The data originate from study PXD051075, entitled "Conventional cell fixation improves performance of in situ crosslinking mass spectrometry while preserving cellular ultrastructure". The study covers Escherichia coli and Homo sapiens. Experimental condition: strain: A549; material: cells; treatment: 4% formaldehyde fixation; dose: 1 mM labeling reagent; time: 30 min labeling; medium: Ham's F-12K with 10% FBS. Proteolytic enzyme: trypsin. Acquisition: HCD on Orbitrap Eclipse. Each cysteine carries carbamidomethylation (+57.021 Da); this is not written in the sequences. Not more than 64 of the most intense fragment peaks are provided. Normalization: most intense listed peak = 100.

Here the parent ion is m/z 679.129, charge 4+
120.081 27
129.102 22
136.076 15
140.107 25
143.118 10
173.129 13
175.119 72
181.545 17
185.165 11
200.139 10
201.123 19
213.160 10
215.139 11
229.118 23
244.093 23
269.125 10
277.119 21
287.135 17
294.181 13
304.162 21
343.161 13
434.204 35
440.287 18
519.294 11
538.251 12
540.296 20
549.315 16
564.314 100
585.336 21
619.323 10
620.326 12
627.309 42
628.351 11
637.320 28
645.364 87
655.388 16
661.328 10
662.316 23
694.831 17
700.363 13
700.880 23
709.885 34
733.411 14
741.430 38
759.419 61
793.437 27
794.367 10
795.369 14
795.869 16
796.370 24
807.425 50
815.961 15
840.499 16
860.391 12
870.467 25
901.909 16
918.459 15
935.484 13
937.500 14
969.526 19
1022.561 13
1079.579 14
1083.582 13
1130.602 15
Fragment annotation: 175.119 y1, 287.135 y2-NH3, 304.162 y2, 343.161 internal-VDQ, 440.287 b3, 540.296 y10²⁺, 627.309 y5, 628.351 b5, 645.364 y12²⁺, 700.880 y13-H2O²⁺, 709.885 y13²⁺, 741.430 b6, 759.419 y14²⁺, 815.961 y15²⁺, 840.499 b7, 937.500 y17²⁺, 1022.561 y9, 1079.579 y10, 1083.582 b9
Best candidate: AK[Propionyl]K[Propionyl]MGLVDQLVEPLGPGLKPPEER
ID confidence: 0.75